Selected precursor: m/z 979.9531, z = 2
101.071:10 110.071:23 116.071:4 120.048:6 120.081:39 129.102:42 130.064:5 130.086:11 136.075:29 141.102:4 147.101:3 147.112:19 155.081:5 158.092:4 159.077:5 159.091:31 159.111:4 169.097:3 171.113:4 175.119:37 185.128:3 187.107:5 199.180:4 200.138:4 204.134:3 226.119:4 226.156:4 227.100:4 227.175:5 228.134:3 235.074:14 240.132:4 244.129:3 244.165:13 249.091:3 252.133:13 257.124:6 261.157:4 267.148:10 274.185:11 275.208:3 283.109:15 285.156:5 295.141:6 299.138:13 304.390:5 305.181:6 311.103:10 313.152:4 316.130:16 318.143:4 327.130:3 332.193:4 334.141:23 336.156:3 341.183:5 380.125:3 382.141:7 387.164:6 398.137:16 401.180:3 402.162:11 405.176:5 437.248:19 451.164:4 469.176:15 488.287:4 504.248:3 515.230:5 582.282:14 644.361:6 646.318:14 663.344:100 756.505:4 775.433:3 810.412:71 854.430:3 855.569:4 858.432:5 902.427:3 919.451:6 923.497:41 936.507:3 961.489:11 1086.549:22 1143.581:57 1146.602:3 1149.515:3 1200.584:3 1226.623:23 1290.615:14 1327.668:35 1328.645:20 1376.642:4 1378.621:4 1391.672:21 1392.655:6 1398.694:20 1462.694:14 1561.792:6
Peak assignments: {"175.119": "y1+ +R", "274.185": "y2+ +V", "437.248": "y3+ +Y", "663.344": "y5+ +PE", "810.412": "y6+ +F", "923.497": "y7+ +I", "1086.549": "y8+ +Y", "1143.581": "y9+ +G", "1290.615": "y10+ +M[Oxidation]", "1391.672": "y11+ +T", "1462.694": "y12+ +A", "187.107": "b2+ +VS", "334.141": "b3+ +M[Oxidation]", "158.092": "y1-NH3+", "646.318": "y5-NH3+", "1226.623": "y10-CH4SO+", "1327.668": "y11-CH4SO+", "1398.694": "y12-CH4SO+", "169.097": "b2-H2O+", "316.130": "b3-H2O+", "159.111": "a2+", "227.100": "int. PE", "235.074": "int. SM[Oxidation]", "249.091": "int. TM[Oxidation]", "261.157": "int. IF", "283.109": "int. M[Oxidation]Y-CO", "311.103": "int. M[Oxidation]Y", "318.143": "int. YAT-H2O", "336.156": "int. YAT", "380.125": "int. SM[Oxidation]Y-H2O", "382.141": "int. M[Oxidation]YA", "398.137": "int. SM[Oxidation]Y", "469.176": "int. SM[Oxidation]YA", "120.081": "immonium F", "136.075": "immonium Y"}
Top hit: VSM[Oxidation]YATM[Oxidation]GYIFPEYVR [99%]
Modified residues: oxidation on M3 and oxidation on M7; Molecular formula: C90H131N19O26S2; Precursor error: -1.9 ppm; Explained intensity: 61%; Bond coverage: 13 of 15; Precursor neutral mass: 1957.892 Da; Order not fixed by the main ion series: V1-S2, P12-E13

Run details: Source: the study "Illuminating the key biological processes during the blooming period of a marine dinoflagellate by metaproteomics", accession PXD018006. This sample is of Prorocentrum donghaiense origin. Trypsin digestion, Strata-X C18 desalting, high-pH reversed-phase fractionation into 10 fractions, each analysed twice by nano-LC-MS/MS on a Q Exactive HF, data-dependent top-30 acquisition, label-free. Sample details: material: cells (field phytoplankton); setting: coastal sea, dinoflagellate bloom area; extract: tryptic peptides, high-pH reversed-phase fraction. Digested with trypsin. Fragment spectra were generated by HCD and measured on Q Exactive HF.